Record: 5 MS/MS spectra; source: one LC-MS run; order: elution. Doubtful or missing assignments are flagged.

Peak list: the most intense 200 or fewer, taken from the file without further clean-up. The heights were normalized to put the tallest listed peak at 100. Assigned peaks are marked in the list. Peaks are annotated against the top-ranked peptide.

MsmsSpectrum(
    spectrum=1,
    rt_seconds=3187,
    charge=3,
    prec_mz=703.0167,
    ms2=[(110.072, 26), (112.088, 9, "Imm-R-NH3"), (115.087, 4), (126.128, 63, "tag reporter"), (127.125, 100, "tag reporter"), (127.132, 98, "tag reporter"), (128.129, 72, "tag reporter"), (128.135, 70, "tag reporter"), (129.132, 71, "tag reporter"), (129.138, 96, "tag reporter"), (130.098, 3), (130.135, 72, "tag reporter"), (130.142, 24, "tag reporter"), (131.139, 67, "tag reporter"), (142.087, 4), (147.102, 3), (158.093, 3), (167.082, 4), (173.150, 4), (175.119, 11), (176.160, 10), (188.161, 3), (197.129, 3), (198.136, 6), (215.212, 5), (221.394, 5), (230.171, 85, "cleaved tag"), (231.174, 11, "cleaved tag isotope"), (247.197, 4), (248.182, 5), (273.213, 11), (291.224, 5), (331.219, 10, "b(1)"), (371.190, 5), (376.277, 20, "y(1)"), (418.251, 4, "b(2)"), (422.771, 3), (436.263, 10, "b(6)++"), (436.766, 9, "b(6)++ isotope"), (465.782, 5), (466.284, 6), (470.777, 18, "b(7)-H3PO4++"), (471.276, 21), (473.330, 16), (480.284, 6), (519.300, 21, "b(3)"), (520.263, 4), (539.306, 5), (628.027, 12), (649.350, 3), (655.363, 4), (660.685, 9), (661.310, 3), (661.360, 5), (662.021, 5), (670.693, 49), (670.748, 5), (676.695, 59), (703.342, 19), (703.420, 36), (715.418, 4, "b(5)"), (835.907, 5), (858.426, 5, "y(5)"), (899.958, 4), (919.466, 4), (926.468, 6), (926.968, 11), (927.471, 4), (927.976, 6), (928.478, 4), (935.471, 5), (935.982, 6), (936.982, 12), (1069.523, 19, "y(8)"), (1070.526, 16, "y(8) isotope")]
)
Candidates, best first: {"[+229.1629]-TSTPVRS[+79.9663]PGGSTM[+15.9949]M[+15.9949]K[+229.1629]": "near certain"}
PTMs: a TMT 6/10/11-plex tag on the N-terminus, phosphorylation on S7, oxidation on M13, oxidation on M14 and a TMT 6/10/11-plex tag on K15 | Share of listed intensity explained: 68% | Source protein: Paralemmin-1 (Palm, Q9Z0P4) | Species: Mus musculus

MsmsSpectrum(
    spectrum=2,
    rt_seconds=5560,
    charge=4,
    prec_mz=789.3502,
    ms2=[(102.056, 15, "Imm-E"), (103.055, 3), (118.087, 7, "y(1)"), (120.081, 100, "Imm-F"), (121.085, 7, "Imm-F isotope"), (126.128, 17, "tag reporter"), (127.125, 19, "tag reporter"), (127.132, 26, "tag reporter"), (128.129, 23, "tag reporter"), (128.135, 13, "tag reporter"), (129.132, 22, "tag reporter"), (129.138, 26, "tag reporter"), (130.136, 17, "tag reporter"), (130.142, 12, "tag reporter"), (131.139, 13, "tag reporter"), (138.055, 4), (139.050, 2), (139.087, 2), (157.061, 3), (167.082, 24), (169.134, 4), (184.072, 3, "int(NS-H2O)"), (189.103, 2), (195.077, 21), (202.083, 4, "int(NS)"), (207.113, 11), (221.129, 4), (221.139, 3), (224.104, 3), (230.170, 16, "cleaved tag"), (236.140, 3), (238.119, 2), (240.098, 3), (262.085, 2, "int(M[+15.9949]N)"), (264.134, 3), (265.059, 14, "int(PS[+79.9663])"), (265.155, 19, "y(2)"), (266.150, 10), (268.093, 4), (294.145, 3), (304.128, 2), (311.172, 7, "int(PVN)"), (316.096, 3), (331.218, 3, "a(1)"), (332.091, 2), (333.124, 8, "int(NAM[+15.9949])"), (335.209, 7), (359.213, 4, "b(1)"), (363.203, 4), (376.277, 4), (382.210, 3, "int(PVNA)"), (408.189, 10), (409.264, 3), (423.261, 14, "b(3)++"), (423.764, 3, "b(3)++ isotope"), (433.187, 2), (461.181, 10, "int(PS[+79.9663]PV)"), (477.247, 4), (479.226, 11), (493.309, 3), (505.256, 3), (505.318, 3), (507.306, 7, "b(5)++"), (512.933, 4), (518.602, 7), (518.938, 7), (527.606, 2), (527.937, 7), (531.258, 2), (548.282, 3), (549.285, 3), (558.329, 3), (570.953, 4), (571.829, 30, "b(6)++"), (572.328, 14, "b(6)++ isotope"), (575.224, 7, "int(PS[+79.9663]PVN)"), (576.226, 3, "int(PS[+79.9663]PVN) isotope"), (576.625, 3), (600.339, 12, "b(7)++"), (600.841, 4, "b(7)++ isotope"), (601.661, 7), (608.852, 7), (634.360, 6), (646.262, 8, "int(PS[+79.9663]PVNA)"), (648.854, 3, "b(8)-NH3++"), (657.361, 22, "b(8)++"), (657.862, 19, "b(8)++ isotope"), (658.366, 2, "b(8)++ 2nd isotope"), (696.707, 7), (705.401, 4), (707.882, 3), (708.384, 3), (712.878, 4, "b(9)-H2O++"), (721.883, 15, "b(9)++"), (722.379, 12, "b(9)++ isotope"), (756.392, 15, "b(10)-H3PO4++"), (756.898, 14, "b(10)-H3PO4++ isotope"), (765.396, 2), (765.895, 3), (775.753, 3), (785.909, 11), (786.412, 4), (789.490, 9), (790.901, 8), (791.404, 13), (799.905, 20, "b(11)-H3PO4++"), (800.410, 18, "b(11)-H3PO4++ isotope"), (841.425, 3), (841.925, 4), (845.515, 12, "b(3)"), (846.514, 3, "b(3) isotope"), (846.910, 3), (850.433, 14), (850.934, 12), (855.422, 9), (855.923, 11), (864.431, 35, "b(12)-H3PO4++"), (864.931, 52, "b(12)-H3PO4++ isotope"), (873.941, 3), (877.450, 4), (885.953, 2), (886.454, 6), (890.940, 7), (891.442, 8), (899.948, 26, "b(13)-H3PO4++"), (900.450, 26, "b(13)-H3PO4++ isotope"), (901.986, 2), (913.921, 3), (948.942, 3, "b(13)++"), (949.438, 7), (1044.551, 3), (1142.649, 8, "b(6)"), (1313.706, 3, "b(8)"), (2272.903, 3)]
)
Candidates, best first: {"[+229.1629]-EK[+229.1629]EPAEGNES[+79.9663]SEAPS[+79.9663]PVNAM[+15.9949]NSFV": "toss-up", "[+229.1629]-EK[+229.1629]EPAEGNESS[+79.9663]EAPS[+79.9663]PVNAM[+15.9949]NSFV": "long shot", "[+229.1629]-EK[+229.1629]EPAEGNES[+79.9663]SEAPSPVNAM[+15.9949]NS[+79.9663]FV": "long shot", "[+229.1629]-EK[+229.1629]EPAEGNESS[+79.9663]EAPSPVNAM[+15.9949]NS[+79.9663]FV": "long shot"}
The peaks do not settle the modification site.
Source protein: Neuronal cell adhesion molecule (Nrcam, Q810U4) | Species: Mus musculus

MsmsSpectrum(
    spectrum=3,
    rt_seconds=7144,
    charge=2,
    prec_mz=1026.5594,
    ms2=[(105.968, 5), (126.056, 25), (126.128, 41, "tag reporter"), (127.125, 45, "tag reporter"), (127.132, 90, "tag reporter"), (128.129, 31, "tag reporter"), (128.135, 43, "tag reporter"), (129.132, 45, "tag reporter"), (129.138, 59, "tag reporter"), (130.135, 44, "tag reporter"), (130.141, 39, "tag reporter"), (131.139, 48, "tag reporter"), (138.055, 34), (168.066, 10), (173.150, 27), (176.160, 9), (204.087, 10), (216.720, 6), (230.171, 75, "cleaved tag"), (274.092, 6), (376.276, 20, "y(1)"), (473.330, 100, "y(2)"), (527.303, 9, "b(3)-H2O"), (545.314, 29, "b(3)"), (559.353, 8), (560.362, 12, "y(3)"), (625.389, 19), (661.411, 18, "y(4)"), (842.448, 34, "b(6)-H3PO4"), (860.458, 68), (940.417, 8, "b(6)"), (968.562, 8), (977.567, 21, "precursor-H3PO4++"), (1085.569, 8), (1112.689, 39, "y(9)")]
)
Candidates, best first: {"[+229.1629]-SLDS[+79.9663]LDPAGLLTSPK[+229.1629]": "likely", "[+229.1629]-S[+79.9663]LDSLDPAGLLTSPK[+229.1629]": "long shot"}
The peaks do not settle the modification site.
Source protein: Disks large-associated protein 1 (Dlgap1, Q9D415) | Species: Mus musculus

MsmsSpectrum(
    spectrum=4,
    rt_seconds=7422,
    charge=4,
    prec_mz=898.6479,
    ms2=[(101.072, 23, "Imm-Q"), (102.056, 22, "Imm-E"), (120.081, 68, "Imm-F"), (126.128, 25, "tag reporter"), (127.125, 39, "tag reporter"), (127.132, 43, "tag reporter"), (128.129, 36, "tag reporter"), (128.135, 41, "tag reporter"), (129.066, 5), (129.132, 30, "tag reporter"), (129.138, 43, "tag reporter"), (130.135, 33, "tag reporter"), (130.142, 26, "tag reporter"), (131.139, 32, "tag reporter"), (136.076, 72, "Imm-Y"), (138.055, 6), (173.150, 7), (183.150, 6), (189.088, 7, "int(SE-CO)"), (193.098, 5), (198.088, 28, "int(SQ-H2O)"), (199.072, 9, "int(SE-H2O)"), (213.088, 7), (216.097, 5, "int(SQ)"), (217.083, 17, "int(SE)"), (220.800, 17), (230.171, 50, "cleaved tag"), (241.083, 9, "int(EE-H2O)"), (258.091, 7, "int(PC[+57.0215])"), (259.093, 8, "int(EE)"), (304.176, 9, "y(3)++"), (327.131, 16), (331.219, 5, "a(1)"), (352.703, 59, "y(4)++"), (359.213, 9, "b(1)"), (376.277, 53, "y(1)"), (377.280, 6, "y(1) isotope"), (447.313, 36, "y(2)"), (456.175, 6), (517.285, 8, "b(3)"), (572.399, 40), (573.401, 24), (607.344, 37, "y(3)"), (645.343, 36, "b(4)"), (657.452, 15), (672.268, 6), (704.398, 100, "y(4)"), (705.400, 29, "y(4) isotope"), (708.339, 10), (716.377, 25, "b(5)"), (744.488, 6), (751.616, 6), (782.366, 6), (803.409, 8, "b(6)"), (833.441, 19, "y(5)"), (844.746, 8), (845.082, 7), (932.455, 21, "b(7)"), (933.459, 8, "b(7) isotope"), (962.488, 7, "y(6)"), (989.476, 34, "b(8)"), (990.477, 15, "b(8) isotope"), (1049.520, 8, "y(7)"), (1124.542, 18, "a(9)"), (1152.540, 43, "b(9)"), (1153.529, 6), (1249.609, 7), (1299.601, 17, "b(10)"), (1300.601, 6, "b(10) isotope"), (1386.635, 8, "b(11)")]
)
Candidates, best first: {"[+229.1629]-EGTQASEGYFSQS[+79.9663]QEEEFAQSEEPC[+57.0215]AK[+229.1629]": "likely", "[+229.1629]-EGTQASEGYFSQSQEEEFAQS[+79.9663]EEPC[+57.0215]AK[+229.1629]": "long shot", "[+229.1629]-EGTQASEGYFS[+79.9663]QSQEEEFAQSEEPC[+57.0215]AK[+229.1629]": "long shot"}
The peaks do not settle the modification site.
Source protein: Drebrin (Dbn1, Q9QXS6) | Species: Mus musculus

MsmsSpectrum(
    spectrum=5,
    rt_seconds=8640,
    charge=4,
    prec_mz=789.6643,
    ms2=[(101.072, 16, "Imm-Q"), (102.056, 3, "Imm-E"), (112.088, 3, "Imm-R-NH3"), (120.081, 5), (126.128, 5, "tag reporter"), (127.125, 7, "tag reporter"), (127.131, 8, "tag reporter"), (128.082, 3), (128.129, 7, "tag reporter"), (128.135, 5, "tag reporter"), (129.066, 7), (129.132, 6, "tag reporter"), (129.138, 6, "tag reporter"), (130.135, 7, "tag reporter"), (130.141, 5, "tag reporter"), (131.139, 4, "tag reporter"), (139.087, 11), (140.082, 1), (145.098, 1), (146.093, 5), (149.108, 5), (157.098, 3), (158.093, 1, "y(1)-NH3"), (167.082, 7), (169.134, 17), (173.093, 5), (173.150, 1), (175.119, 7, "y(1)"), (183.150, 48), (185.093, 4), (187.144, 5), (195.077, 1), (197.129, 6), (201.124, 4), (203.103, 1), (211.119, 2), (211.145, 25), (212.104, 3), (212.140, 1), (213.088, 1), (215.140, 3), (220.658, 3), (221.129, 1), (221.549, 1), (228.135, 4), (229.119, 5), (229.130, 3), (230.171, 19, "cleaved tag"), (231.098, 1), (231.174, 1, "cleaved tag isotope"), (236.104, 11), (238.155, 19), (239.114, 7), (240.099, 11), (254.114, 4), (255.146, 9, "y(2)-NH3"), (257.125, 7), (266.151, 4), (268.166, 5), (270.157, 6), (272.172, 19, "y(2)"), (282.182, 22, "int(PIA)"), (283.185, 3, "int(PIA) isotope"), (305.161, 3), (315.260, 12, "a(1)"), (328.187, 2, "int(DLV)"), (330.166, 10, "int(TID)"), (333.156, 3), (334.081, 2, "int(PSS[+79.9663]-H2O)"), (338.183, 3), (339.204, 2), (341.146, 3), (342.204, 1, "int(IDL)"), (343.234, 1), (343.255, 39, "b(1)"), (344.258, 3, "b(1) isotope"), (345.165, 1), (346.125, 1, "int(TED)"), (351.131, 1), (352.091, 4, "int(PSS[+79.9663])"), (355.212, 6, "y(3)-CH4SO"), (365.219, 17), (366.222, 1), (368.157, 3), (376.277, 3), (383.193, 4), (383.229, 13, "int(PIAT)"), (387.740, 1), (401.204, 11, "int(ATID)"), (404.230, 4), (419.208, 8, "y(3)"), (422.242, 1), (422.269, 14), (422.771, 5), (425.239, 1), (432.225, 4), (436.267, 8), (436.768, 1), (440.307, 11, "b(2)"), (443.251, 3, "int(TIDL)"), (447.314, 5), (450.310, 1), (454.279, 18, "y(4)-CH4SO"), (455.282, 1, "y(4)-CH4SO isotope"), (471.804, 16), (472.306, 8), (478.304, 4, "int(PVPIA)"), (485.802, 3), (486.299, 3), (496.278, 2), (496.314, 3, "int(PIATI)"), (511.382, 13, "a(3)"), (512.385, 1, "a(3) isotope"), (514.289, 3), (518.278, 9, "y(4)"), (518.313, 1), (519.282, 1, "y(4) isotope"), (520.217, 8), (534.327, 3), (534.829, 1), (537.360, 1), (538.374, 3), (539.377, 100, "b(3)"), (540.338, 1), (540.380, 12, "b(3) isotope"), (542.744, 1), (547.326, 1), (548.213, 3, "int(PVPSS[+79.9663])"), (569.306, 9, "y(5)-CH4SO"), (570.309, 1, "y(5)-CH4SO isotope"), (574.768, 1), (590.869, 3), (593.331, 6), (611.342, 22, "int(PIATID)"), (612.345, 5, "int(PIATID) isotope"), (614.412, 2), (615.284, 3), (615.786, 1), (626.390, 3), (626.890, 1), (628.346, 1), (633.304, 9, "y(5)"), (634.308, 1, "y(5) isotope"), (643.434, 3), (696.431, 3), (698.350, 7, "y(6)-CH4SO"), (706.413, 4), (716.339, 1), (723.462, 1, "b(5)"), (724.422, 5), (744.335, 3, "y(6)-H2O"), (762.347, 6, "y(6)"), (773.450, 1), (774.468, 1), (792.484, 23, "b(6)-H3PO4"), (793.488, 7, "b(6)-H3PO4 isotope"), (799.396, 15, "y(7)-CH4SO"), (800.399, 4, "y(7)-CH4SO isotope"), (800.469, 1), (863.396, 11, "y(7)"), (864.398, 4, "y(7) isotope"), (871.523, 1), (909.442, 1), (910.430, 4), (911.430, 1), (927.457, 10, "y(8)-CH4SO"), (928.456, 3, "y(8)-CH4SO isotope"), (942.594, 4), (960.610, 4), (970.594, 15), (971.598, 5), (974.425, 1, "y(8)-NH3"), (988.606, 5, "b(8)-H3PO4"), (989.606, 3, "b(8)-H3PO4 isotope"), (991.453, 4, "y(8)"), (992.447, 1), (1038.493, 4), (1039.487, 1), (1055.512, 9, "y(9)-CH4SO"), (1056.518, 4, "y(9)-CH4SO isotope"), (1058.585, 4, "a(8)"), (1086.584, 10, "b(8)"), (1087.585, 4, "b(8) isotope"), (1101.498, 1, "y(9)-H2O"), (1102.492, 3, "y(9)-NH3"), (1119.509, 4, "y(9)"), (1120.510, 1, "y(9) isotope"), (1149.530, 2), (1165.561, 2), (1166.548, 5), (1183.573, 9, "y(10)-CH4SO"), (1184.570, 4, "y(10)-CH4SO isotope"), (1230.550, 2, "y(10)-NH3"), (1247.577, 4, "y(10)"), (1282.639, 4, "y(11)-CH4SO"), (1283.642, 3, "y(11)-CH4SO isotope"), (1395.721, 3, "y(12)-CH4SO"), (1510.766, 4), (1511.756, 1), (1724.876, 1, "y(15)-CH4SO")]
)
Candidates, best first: {"[+229.1629]-IPVPSS[+79.9663]PVPIATIDLVQQQTEDVM[+15.9949]PR": "toss-up", "[+229.1629]-IPVPS[+79.9663]SPVPIATIDLVQQQTEDVM[+15.9949]PR": "long shot"}
The peaks do not settle the modification site.
Source protein: Major facilitator superfamily domain-containing protein 6 (Mfsd6, Q8CBH5) | Species: Mus musculus

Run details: Source species: Mus musculus. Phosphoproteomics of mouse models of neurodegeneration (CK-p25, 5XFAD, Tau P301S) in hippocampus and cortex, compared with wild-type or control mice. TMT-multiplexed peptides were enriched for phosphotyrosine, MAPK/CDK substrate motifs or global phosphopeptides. The sample: method: TMT labelled, phosphopeptide enrichment, LC-MS/MS. Protein cleavage by trypsin. The experiment used HCD for fragmentation.